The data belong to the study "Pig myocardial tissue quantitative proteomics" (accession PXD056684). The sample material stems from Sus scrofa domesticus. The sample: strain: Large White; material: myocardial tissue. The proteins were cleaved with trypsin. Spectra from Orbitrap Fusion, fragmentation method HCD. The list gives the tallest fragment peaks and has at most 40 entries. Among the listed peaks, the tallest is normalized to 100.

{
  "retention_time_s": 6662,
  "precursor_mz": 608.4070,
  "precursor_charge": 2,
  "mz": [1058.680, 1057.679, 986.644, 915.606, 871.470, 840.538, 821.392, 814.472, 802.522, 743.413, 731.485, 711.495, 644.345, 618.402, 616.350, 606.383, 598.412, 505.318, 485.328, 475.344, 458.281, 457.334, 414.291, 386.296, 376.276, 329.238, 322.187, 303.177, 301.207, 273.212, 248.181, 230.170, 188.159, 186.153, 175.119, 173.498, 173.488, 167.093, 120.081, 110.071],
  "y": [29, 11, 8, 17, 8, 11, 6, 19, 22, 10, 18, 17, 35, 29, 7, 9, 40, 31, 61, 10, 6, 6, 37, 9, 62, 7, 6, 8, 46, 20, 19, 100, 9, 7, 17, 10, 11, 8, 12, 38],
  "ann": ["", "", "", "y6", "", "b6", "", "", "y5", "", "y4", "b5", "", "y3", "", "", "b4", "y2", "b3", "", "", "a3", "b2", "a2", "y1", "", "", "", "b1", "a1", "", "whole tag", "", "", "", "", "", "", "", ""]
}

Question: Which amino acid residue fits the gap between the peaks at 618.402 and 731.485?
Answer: Measured gap 113.083 versus residue mass 113.084: a match to leucine or isoleucine (L/I).

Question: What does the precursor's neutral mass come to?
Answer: 1214.799 Da, found by subtracting 1.00728 from the m/z and multiplying the difference by 2.

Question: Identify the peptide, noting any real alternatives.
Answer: [TMT6plex]-ALAIIEK[TMT6plex] 85%; else [TMT6plex]-ALALLEK[TMT6plex] 15%